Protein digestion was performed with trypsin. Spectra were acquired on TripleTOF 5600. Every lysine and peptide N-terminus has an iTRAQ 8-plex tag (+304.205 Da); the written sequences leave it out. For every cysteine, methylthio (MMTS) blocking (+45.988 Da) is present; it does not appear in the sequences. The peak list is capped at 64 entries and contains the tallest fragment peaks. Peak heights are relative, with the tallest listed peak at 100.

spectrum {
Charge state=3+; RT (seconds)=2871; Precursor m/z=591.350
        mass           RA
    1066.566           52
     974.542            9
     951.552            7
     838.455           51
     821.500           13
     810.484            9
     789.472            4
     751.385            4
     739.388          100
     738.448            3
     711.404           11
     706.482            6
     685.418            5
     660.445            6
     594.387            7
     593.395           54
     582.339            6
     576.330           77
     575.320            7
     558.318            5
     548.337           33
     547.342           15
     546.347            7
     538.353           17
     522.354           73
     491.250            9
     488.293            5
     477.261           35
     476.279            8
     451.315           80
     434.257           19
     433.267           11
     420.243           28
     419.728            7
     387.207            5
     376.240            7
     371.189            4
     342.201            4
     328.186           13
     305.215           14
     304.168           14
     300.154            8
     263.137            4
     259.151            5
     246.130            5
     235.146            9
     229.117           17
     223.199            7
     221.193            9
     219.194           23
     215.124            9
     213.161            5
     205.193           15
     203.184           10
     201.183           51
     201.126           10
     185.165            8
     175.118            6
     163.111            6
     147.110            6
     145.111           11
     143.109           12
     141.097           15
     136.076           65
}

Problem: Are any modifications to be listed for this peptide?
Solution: No.

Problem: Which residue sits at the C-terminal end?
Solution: Lysine, symbol K.

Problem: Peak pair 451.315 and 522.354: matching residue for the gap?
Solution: The gap amounts to 71.039; the matching residue is alanine (A) at residue mass 71.037.

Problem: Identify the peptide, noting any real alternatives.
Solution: DGVYVLDLAAK, 99%

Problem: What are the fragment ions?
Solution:
739.388: b4
451.315: y1
576.330: b3
522.354: y2
136.076: imm(Y)
593.395: y3
1066.566: b7
838.455: b5
477.261: b2
548.337: a3
420.243: b1
229.117: int(LD)
305.215: cleaved tag
821.500: y5
328.186: int(VLD)
235.146: int(VY-28)
491.250: int(YVLD)
185.165: int(VL-28)
300.154: int(DLA)
951.552: b6
706.482: y4
213.161: int(VL)
558.318: b3-18
263.137: int(VY)
342.201: int(LDL)